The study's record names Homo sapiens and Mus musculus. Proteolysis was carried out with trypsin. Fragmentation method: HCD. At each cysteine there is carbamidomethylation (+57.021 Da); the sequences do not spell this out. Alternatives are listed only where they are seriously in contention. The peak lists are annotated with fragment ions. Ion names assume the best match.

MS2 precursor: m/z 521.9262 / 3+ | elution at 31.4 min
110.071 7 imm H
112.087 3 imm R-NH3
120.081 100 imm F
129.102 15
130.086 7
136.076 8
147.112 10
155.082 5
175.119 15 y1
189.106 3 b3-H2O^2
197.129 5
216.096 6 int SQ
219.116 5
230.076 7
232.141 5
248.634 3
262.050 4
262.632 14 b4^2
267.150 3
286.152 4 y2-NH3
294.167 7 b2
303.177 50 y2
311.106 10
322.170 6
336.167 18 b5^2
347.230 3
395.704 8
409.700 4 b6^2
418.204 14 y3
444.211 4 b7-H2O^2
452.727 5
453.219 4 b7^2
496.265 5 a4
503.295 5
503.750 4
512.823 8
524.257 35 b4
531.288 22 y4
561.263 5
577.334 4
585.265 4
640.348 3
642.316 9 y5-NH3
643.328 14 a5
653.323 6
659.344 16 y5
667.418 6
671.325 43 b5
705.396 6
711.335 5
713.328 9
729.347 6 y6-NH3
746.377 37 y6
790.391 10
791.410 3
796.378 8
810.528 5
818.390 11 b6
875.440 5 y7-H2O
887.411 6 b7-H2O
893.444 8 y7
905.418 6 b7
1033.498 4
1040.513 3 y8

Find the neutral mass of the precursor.
Neutral mass: 1562.757 Da; formula: (m/z − 1.00728) × 3.

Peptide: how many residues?
Residue count: 12.

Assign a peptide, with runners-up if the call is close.
RHTEFFSQLDQR
How sure: near certain

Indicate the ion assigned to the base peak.
m/z 120.081: imm F, the immonium ion of phenylalanine.

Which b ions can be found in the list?
b2, b4, b5, b6 and b7.

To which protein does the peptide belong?
Nesprin-1 (SYNE1, Q8NF91, Homo sapiens), residues 962 to 973; the same sequence is also encoded elsewhere (other genes: 1).

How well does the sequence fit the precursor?
Taking 521.9269 as the calculated m/z, the error equals -1.4 ppm.